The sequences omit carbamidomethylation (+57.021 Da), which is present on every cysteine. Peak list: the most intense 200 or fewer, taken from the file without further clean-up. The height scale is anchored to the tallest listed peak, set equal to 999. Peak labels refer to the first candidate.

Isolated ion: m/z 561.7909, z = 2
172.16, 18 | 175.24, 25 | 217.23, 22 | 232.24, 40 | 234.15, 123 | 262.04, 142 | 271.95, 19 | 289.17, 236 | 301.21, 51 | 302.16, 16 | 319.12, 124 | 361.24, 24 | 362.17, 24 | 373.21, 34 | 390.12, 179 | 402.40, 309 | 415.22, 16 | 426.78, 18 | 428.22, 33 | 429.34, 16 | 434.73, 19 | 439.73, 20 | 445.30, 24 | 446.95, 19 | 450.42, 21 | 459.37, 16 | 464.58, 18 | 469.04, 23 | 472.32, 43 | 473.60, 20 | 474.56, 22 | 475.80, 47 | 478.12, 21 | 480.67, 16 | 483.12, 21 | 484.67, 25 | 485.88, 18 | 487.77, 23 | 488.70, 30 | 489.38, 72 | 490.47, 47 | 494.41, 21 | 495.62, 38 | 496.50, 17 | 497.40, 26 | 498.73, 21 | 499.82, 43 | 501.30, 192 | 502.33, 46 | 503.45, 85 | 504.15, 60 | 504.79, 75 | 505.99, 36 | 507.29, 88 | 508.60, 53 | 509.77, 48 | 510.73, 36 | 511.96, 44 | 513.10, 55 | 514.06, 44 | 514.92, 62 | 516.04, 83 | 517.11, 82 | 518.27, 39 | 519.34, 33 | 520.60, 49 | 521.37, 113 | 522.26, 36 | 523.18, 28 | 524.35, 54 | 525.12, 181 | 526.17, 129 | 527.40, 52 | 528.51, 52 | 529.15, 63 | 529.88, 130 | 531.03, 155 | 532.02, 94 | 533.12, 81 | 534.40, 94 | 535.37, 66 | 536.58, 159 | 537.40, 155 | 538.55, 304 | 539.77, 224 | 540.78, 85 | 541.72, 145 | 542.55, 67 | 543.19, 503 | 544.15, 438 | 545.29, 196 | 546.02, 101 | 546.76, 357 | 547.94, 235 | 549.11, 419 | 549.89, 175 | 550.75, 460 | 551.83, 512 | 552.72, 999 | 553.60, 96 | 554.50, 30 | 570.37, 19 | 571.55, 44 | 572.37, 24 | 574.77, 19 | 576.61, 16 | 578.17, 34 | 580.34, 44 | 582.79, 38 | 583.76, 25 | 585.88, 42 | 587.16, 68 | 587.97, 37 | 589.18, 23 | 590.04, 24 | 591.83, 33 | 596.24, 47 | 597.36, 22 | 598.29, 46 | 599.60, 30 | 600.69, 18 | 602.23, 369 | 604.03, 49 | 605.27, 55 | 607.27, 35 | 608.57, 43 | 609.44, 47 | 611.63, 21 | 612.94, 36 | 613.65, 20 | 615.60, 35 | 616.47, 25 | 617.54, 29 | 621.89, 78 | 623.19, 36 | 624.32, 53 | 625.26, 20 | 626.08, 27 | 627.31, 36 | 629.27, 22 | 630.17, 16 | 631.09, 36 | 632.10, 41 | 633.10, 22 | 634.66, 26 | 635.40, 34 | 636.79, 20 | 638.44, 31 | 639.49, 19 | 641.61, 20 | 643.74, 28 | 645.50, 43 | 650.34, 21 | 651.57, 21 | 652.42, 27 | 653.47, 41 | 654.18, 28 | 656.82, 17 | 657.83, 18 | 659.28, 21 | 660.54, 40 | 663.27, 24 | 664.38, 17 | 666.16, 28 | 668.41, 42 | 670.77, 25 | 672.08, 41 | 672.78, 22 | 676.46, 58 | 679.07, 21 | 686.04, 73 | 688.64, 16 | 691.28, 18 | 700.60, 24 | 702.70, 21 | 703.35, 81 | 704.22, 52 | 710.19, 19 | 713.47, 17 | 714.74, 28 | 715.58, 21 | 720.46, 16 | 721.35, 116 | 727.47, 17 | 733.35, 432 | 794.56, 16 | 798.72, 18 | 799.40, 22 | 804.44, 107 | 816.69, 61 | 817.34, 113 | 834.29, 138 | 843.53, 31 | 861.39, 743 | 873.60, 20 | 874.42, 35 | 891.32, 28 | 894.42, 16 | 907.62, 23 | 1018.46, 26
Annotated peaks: 234.15 a2, 262.04 b2, 289.17 y3, 319.12 b3, 390.12 b4, 501.30 y5, 502.33 y5 M+1, 504.15 b5-NH3, 552.72 p-H2O^2, 602.23 y6, 703.35 b7-H2O, 721.35 b7, 733.35 y7, 804.44 y8, 817.34 b8-NH3, 834.29 b8, 861.39 y9, 891.32 b9
Ranked matches:
  NFGAMTVLGGR 0.99
Modifications: none; Formula: C48H79N15O14S; Monoisotopic mass: 1121.5652 Da; Precursor mass error: +1.9 ppm; Intensity explained: 28%; Backbone bonds with an ion: 8 of 10; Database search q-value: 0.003; Organism: Saccharomyces cerevisiae; Neutral mass: 1121.567 Da

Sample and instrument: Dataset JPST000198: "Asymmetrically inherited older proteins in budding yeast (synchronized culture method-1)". Sample organism: Saccharomyces cerevisiae. Experimental condition: material: daughter cells; treatment: alpha-factor synchronization; time: one cell cycle after G1 release; fraction: fraction 20. Enzymatic digestion was performed using trypsin. The mass spectrometer used for acquisition was LTQ Orbitrap. Low-resolution MS/MS; allow 0.5 m/z on fragment masses.